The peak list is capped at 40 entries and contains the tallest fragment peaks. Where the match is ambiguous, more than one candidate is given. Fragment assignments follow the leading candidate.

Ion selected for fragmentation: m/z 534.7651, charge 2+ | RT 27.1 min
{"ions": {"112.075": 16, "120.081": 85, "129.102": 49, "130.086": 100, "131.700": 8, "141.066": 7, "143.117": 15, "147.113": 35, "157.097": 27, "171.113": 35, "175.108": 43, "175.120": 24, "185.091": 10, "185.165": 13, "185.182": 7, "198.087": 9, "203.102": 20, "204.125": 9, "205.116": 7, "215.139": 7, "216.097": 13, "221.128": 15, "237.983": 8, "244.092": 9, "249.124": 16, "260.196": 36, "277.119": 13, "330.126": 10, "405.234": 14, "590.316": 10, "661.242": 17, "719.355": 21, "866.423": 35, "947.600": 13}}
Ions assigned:
ion	m/z
y1	147.113
y2	260.196
y5	590.316
y6	719.355
y7	866.423
b2	203.102
y1-H2O	129.102
y1-NH3	130.086
b2-H2O	185.091
a2	175.108
int NT-H2O	198.087
int NT	216.097
int TF-CO	221.128
int EN	244.092
int TF	249.124
int FE	277.119
imm(F)	120.081
Call: TTFENTDIK (confidence 99%)
Mods: none; Chemical formula: C46H73N11O18; Intensity explained: 69%; Bond coverage: 5 of 8; From protein: V-type ATP synthase alpha chain (atpA, S5ZNT4)

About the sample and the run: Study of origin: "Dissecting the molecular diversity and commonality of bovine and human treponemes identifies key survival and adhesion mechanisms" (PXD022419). Digestion enzyme: trypsin. The experiment used Q Exactive as its mass spectrometer.